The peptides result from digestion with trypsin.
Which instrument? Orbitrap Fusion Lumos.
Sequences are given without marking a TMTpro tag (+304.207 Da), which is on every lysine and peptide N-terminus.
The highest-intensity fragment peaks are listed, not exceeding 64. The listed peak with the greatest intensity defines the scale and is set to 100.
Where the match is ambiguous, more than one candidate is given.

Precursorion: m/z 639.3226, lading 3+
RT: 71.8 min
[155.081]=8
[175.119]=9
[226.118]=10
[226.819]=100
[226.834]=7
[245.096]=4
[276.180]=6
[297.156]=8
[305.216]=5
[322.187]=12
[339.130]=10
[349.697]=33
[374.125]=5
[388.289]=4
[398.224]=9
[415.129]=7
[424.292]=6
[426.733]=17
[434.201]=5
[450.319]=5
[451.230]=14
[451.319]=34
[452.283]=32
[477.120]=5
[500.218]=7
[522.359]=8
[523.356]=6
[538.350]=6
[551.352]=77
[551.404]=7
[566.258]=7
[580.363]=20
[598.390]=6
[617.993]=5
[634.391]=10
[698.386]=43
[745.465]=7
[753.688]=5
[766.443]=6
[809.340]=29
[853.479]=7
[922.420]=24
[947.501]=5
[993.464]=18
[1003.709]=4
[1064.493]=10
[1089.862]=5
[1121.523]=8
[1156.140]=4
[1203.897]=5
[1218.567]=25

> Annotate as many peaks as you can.
155.081 internal PG, 175.119 y1, 226.118 y3++, 245.096 internal M(ox)P, 297.156 internal PGAA, 305.216 intact tag, 322.187 y2, 424.292 a1, 434.201 y3-NH3, 451.230 y3, 452.283 b1, 523.356 a2, 551.352 b2, 566.258 y4, 617.993 precursor-CH4SO+++, 634.391 b3-CH4SO, 698.386 b3, 809.340 y6, 922.420 y7, 993.464 y8, 1064.493 y9, 1121.523 y10, 1218.567 y11

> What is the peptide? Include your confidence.
FVM(ox)PGAALNEDEFR, 99%

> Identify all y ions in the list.
y1, y2, y3, y4, y6, y7, y8, y9, y10 and y11.

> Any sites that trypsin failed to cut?
No site was missed.

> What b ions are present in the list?
b1, b2 and b3.